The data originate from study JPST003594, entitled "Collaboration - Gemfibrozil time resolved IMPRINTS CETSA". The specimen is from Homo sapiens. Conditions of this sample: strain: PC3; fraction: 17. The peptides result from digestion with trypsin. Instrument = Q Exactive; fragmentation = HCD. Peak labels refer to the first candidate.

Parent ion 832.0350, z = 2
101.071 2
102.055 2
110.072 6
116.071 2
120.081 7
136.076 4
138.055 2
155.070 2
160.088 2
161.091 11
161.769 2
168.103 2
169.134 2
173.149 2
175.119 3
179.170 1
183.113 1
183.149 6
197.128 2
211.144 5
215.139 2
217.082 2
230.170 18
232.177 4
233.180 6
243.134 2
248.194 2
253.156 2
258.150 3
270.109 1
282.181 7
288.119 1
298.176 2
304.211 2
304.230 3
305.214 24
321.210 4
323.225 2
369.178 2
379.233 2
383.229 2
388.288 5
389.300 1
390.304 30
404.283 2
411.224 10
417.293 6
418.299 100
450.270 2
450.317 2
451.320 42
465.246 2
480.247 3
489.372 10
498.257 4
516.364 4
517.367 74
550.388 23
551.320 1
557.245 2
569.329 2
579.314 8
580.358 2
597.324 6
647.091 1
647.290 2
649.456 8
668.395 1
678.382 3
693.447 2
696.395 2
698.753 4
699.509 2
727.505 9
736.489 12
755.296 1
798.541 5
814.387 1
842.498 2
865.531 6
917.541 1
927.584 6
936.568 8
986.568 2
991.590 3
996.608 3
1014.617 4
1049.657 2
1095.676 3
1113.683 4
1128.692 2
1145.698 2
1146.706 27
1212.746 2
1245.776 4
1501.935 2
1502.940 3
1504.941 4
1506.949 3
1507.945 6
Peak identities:
- 451.320: y1
- 550.388: y2
- 649.456: y3
- 736.489: y4
- 865.531: y5
- 936.568: y6
- 1049.657: y7
- 1146.706: y8
- 1245.776: y9
- 418.299: b1
- 517.367: b2
- 727.505: b4
- 798.541: b5
- 927.584: b6
- 1014.617: b7
- 1113.683: b8
- 1212.746: b9
- 1128.692: y8-H2O
- 996.608: b7-H2O
- 1095.676: b8-H2O
- 390.304: a1
- 489.372: a2
- 699.509: a4
- 169.134: internal VP-CO
- 183.149: internal PL-CO
- 197.128: internal VP
- 211.144: internal PL
- 217.082: internal ES
- 270.109: internal AES-H2O
- 282.181: internal PLA
- 288.119: internal AES
- 411.224: internal PLAE
- 498.257: internal PLAES
- 597.324: internal PLAESV
- 102.055: imm. E
- 305.214: whole tag
Rank 1: [TMTpro]-LVPLAESVVK[TMTpro]
P(correct): 0.99
Competing matches: -
Modified residues: a TMTpro tag on the N-terminus and a TMTpro tag on K10
Chemical formula: C65[13C]14H137N13[15N]4O20
Bonds covered: 9 of 9
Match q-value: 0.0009
Observed mass: 1662.055 Da